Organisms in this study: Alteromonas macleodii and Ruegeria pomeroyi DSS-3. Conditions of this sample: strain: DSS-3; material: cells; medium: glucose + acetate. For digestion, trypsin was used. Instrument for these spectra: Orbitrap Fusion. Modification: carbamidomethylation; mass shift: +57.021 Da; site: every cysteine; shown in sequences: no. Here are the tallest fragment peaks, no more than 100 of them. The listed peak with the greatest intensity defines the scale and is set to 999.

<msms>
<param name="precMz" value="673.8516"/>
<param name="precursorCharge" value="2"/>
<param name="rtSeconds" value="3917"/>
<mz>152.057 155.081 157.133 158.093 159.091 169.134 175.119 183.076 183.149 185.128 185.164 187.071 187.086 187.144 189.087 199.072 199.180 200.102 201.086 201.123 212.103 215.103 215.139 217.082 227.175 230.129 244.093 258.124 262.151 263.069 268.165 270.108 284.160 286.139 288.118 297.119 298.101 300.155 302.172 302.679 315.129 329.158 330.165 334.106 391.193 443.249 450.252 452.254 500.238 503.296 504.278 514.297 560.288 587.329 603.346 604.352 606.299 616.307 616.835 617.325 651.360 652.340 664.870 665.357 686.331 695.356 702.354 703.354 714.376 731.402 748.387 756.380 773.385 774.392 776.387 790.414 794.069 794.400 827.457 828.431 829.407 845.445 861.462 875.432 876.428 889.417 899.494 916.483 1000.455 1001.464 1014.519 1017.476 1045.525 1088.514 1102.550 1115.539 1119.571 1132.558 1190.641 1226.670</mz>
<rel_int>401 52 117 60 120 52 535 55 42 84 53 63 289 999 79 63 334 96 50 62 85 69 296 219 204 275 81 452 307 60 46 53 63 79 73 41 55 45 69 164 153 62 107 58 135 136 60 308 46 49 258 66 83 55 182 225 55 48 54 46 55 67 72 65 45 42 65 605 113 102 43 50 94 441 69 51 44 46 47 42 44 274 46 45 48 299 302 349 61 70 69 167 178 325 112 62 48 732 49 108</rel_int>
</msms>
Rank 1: TLSEANQVLESR
How sure: 0.99
Mods: none; Elemental formula: C55H95N17O22; Calculated monoisotopic mass: 1345.6838 Da; Precursor mass error: +3.6 ppm; Matched intensity: 37%; Cleavages seen: 10 of 11; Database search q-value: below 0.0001; Taxon: Ruegeria pomeroyi; Order not shown by the fragments: T1-L2
Fragment assignments: 187.144 (a2), 1132.558 (y10), 175.119 (y1), 916.483 (y8), 262.151 (y2), 215.139 (b2), 845.445 (y7), 504.278 (y4), 603.346 (y5), 1045.525 (y9), 315.129 (int. EAN), 391.193 (y3), 714.376 (y6-NH3), 330.165 (int. LSE), 731.402 (y6), 288.118 (int. SEA), 302.172 (b3), 284.160 (b3-H2O), 1115.539 (y10-NH3), 158.093 (y1-NH3), 270.108 (int. SEA-H2O), 297.119 (int. EAN-H2O)
Probably co-isolated: AWAQDAPSAAAMR (2+, m/z 673.32): 258.124 (b2), 329.158 (b3), 606.299 (y6), 703.354 (y7), 774.392 (y8), 889.417 (y9), 1017.476 (y10), 1088.514 (y11)